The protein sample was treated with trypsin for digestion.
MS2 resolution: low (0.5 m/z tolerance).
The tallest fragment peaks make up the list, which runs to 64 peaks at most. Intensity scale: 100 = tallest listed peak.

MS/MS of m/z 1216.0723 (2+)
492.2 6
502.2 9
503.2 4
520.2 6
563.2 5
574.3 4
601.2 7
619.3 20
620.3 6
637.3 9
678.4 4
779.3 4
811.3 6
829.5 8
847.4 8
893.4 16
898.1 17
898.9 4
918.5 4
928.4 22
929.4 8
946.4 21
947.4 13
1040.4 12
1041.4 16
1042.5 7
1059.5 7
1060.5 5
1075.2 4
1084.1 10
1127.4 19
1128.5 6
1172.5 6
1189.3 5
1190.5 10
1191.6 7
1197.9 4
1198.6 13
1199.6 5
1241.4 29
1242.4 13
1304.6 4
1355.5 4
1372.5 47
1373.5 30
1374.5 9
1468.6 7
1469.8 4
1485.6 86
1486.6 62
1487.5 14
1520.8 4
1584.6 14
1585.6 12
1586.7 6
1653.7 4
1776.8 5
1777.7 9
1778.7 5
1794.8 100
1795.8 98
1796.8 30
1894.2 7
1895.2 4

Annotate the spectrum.
1794.8 = y16 | 1795.8 = y16 M+1 | 1485.6 = y13 | 1486.6 = y13 M+1 | 1372.5 = y12 | 1373.5 = y12 M+1 | 1241.4 = y11 | 928.4 = b9-H2O | 946.4 = b9 | 619.3 = b6-H2O | 1127.4 = y10 | 898.1 = y16++ | 1041.4 = b10-H2O | 893.4 = y8 | 1584.6 = y14 | 1242.4 = y11 M+1 | 947.4 = b9 M+1 | 1585.6 = y14 M+1 | 1040.4 = y9 | 1190.5 = b11 | 1084.1 = y20++ | 1777.7 = y16-NH3 | 637.3 = b6 | 929.4 = b9-H2O M+1 | 847.4 = b8 | 829.5 = b8-H2O | 1059.5 = b10 | 1191.6 = b11 M+1 | 1468.6 = y13-NH3 | 620.3 = b6-H2O M+1 | 1172.5 = b11-H2O | 520.2 = b5-H2O | 492.2 = y4 | 1128.5 = y10 M+1 | 1778.7 = y16-NH3 M+1 | 563.2 = y5 | 1060.5 = b10 M+1 | 1776.8 = y16-H2O | 779.3 = y7 | 1520.8 = b14-H2O | 1355.5 = y12-NH3 | 918.5 = a9 | 1304.6 = b12 | 1469.8 = y13-NH3 M+1 | 678.4 = y6

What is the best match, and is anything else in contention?
TYGTDVPLVLMNSFNTDADTEK (almost certain)

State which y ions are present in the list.
y4, y5, y6, y7, y8, y9, y10, y11, y12, y13, y14, y16 and y20.

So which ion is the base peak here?
The ion observed at m/z 1794.8 is y16. It represents the last 16 residues (PLVLMNSFNTDADTEK), charge 1+.